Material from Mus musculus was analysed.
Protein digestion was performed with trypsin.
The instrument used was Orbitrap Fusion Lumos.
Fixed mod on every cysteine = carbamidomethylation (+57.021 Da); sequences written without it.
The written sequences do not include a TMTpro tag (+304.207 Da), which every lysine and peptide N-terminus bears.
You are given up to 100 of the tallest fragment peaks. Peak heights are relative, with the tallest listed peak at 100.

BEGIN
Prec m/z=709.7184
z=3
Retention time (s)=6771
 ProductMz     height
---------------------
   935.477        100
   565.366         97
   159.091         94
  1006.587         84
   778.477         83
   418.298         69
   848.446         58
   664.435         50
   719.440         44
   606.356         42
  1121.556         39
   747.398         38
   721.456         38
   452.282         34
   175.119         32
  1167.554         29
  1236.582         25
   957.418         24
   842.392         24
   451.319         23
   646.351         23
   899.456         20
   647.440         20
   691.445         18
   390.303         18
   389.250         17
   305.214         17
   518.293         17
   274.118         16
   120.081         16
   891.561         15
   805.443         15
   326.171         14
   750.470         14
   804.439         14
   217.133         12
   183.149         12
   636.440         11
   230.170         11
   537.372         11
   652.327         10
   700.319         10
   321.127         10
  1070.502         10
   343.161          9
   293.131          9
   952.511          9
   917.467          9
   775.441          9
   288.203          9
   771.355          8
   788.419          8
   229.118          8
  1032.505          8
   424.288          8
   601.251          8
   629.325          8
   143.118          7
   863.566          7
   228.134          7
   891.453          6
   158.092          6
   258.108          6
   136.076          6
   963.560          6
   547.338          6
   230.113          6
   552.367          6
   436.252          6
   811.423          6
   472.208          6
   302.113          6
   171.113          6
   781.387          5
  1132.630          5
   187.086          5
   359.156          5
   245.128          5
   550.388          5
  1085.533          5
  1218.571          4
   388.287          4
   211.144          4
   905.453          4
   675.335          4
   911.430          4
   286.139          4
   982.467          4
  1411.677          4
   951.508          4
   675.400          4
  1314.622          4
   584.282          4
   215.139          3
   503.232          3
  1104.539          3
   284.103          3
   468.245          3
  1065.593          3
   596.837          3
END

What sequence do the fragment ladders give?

Given a precursor m/z of 709.7184 and a charge of 3+, the neutral mass equals 2126.133 Da.

y ladder (C-terminus first), start = water + proton (19.018):
y1 175.119: +156.101 = R
y2 288.203: +113.084 = L/I
y3 389.250: +101.047 = T
y4 518.293: +129.043 = E
y5 646.351: +128.058 = Q
y6 747.398: +101.047 = T
y7 848.446: +101.048 = T
y8 935.477: +87.031 = S
y9 1121.556: +186.079 = W
y10 1236.582: +115.026 = D
What remains between the final y ion and the whole peptide (MH+)? 890.56 = a stretch of undetermined residues

b ladder, starting at 1.007 for a proton, read from the N-terminus:
b1 418.298: +417.291 = L/I with the terminal +304.21
b2 565.366: +147.068 = F
b3 664.435: +99.069 = V
b4 721.456: +57.021 = G
b5 778.477: +57.021 = G
b6 891.561: +113.084 = L/I
b7 1006.587: +115.026 = D

We match the spectrum to LFVGGLDWSTTQETLR, calculated mass 2126.133 Da. These steps cannot tell L from I.

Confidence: confident, 99%
What each peak is: 120.081 [F immonium] | 143.118 [int GL-CO] | 158.092 [y1-NH3] | 159.091 [W immonium] | 171.113 [int GL] | 175.119 [y1] | 215.139 [int TL] | 228.134 [int GGL] | 229.118 [int LD] | 230.113 [int TQ] | 258.108 [int QE] | 274.118 [int WS] | 286.139 [int GLD] | 288.203 [y2] | 302.113 [int DW] | 305.214 [cleaved tag] | 343.161 [int GGLD] | 359.156 [int TQE] | 389.250 [y3] | 390.303 [a1] | 418.298 [b1] | 468.245 [y8++] | 518.293 [y4] | 537.372 [a2] | 565.366 [b2] | 629.325 [y5-NH3] | 636.440 [a3] | 646.351 [y5] | 664.435 [b3] | 675.335 [y11++] | 721.456 [b4] | 747.398 [y6] | 778.477 [b5] | 848.446 [y7] | 863.566 [a6] | 891.561 [b6] | 917.467 [y8-H2O] | 935.477 [y8] | 1006.587 [b7] | 1104.539 [y9-NH3] | 1121.556 [y9] | 1218.571 [y10-H2O] | 1236.582 [y10]